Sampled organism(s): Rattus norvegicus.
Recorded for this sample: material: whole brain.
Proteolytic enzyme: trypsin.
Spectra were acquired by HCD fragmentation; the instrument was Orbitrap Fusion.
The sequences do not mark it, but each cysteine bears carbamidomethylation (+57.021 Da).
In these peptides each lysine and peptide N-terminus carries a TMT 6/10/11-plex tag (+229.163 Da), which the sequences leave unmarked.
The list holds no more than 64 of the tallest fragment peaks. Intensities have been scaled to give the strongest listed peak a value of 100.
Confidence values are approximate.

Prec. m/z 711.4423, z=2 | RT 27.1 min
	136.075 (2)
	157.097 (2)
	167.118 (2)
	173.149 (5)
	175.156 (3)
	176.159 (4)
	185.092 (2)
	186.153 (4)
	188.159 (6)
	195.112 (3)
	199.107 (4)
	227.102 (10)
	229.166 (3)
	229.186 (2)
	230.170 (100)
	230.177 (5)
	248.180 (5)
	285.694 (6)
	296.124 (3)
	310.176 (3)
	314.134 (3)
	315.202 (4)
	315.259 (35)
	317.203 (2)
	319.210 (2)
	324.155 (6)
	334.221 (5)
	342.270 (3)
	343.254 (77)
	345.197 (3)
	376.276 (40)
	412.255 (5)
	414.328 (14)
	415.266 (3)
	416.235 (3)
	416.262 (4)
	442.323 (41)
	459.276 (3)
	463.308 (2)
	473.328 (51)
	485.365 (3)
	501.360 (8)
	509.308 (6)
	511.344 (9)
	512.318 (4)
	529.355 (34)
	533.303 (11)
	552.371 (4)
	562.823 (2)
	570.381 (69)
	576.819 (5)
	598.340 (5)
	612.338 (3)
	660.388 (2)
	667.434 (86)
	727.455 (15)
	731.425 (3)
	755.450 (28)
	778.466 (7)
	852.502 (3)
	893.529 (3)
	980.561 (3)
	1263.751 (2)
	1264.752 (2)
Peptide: LVSPEPPPK (almost certain, 99%)
Mods: only the fixed ones
Molecular formula: C61[13C]8H114N12[15N]2O17
Theoretical neutral mass: 1420.8695 Da
Precursor mass error: +0.4 ppm
Explained intensity: 84%
Backbone bonds with an ion: 7 of 8
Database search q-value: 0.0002
Source protein: Band 4.1-like protein 1 (Epb41l1, Q9WTP0)
Stretches of unproven order: P4-E5
Matched peaks: int SP-CO 157.097 | int PP-CO 167.118 | int SP 185.092 | int PP 195.112 | int PE-CO 199.107 | int PE 227.102 | cleaved tag 230.170 | int SPE-H2O 296.124 | int SPE 314.134 | a1+ 315.259 | int PEP 324.155 | y4++ 334.221 | b1+ 343.254 | y1+ 376.276 | a2+ 414.328 | b2+ 442.323 | y2+ 473.328 | a3+ 501.360 | b3-H2O+ 511.344 | b3+ 529.355 | y3-H2O+ 552.371 | y3+ 570.381 | y4+ 667.434 | a5+ 727.455 | b5+ 755.450 | y5-H2O+ 778.466 | b6+ 852.502 | y6+ 893.529 | y7+ 980.561